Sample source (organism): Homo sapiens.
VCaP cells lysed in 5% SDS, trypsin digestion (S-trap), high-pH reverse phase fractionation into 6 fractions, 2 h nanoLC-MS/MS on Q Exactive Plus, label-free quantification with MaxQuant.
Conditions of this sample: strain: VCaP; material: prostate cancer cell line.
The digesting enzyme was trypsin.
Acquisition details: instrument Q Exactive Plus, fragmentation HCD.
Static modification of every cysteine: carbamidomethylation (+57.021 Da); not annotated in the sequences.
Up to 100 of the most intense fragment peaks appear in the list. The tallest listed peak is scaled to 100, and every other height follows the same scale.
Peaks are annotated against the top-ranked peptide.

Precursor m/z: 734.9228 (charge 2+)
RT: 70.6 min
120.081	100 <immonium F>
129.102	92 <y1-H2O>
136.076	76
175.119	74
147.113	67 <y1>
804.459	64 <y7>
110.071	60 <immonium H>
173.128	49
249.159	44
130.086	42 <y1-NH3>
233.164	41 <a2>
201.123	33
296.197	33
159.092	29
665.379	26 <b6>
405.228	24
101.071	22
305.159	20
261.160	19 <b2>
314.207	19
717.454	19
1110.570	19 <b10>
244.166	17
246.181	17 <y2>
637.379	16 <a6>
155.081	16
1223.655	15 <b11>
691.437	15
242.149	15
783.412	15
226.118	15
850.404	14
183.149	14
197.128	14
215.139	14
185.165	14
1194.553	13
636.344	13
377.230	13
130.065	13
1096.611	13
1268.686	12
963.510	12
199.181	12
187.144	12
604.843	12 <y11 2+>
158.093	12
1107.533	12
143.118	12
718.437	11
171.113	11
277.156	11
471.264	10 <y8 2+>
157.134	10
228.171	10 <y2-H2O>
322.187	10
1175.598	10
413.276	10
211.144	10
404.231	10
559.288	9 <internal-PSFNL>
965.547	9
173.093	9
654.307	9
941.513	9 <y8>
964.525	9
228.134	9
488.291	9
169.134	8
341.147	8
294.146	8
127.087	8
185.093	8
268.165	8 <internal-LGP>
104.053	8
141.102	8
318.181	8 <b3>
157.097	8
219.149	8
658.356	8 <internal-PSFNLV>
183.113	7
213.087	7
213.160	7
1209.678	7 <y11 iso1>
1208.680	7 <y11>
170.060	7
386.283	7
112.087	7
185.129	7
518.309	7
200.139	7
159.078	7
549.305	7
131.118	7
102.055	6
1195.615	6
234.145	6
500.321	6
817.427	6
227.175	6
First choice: FLGPLHPSFNLVK (secure)
PTMs: none
Molecular formula: C72H109N17O16
Monoisotopic mass: 1467.8238 Da
Mass error: +4.9 ppm
Matched intensity: 38%
Cleavages seen: 7 of 12
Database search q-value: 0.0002